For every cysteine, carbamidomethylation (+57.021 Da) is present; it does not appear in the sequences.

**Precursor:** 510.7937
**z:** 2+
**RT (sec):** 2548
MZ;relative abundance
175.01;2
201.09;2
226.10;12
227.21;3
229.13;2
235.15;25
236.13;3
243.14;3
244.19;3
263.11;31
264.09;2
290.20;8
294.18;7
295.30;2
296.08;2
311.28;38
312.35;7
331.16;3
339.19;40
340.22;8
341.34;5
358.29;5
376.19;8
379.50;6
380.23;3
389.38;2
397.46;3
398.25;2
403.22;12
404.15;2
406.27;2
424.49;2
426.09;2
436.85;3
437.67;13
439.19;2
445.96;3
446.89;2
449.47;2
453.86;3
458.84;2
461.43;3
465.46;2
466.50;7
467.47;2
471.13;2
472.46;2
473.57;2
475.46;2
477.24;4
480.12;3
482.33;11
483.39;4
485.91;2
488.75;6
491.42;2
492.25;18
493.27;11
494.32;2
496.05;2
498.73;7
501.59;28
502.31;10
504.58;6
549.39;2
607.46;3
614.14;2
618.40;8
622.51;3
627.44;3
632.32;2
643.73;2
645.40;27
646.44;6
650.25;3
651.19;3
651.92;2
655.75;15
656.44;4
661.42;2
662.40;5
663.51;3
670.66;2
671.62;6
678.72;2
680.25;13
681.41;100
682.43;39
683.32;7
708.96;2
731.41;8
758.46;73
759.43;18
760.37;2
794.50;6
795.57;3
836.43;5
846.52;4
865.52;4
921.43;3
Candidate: VYIEILDR, 0.95
Precursor mass error: +7.5 ppm; Neutral mass: 1019.573 Da; Stretches of unproven order: E4-I5
Peaks accounted for:
- y6, 758.46
- b2, 263.11
- precursor-H2O(2+), 501.59
- y5, 645.40
- a2, 235.15
- y6 isotope, 759.43
- y3, 403.22
- b5, 618.40
- y2, 290.20
- b6, 731.41
- b3, 376.19
- y5 isotope, 646.44
- b3-H2O, 358.29
- b7, 846.52
- y7, 921.43
- y3 isotope, 404.15

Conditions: Recorded for this sample: run type: standard; material: synthetic tryptic peptide pool. The measurements used Orbitrap Fusion ETD as the mass spectrometer and CID for fragmentation. The fragment scans are low resolution (about ±0.5 m/z). Sample: chemically synthesised peptides.